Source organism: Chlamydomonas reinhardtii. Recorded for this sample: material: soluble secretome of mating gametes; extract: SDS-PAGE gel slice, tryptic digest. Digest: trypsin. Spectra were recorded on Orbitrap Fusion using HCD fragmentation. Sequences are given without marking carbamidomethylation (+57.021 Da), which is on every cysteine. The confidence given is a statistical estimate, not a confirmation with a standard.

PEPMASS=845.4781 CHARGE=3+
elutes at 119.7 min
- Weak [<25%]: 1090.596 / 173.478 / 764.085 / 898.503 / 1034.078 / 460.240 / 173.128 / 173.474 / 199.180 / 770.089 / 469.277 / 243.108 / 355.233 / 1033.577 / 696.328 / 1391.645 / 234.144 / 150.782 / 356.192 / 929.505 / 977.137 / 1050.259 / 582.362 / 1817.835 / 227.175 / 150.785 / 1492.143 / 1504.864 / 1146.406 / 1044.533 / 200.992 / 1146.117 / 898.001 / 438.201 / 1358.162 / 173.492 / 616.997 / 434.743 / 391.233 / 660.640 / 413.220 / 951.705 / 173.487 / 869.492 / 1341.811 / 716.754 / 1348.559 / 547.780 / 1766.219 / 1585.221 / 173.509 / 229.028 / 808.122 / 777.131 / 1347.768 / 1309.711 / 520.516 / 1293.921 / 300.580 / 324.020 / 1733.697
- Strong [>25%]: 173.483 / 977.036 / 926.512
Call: ILQNITGGPSIIGLLDVVRDPESK, probability 90%
Mods: none; Theoretical neutral mass: 2533.4116 Da; Precursor mass error: +0.4 ppm; Bond coverage: 11 of 23; Protein: non-specific serine/threonine protein kinase (CHLRE_14g619166v5, A0A2K3CXV1); Location: 94-117; Protein's organism: Chlamydomonas reinhardtii; Residues the ladder does not order: P9-L15, V17-D20, P21-E22, S23-K24
Peak assignments: 199.180 = a2 | 227.175 = b2 | 234.144 = y2 | 355.233 = b3 | 356.192 = int LQN | 460.240 = y4 | 469.277 = b4 | 582.362 = b5 | 770.089 = y22+++ | 869.492 = y16++ | 898.001 = y17++ | 926.512 = y18++ | 929.505 = y8 | 977.036 = y19++ | 1033.577 = y20++ | 1034.078 = y20++ isotope | 1044.533 = y9 | 1090.596 = y21++ | 1146.117 = y22-NH3++ | 1309.711 = y12-H2O